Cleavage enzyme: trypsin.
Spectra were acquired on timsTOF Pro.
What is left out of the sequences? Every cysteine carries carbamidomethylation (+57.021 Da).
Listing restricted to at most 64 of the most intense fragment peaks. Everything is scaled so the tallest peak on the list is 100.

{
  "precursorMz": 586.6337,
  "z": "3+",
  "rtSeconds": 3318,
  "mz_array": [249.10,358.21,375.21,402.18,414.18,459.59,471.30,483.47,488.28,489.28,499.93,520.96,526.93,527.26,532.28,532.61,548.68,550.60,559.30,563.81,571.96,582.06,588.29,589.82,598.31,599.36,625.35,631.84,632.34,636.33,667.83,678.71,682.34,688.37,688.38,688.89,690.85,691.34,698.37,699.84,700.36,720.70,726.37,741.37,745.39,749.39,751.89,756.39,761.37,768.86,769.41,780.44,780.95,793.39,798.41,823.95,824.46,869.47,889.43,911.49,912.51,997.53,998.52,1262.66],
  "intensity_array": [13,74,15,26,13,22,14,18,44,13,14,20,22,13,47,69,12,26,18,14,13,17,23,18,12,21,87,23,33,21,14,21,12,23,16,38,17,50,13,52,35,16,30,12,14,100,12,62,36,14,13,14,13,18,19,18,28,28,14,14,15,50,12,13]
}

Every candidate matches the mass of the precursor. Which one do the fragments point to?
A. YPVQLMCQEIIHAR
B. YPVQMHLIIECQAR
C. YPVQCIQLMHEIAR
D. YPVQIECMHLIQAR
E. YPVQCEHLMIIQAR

YPVQCIQLMHEIAR, candidate C. A count of matched b and y ions gives 2 for A, 2 for B, 8 for C, 2 for D and 2 for E.

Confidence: 0.99
Matched peaks: {"int. QCI": 402.18, "y4": 488.28, "y12³⁺": 499.93, "y13³⁺": 532.28, "y13³⁺ M+1": 532.61, "int. PVQCI": 598.31, "y5": 625.35, "y11-H2O²⁺": 690.85, "y11-NH3²⁺": 691.34, "int. PVQCIQ": 726.37, "y12²⁺": 749.39, "y6": 756.39, "b6": 761.37, "y7": 869.47, "b7": 889.43, "y8": 997.53}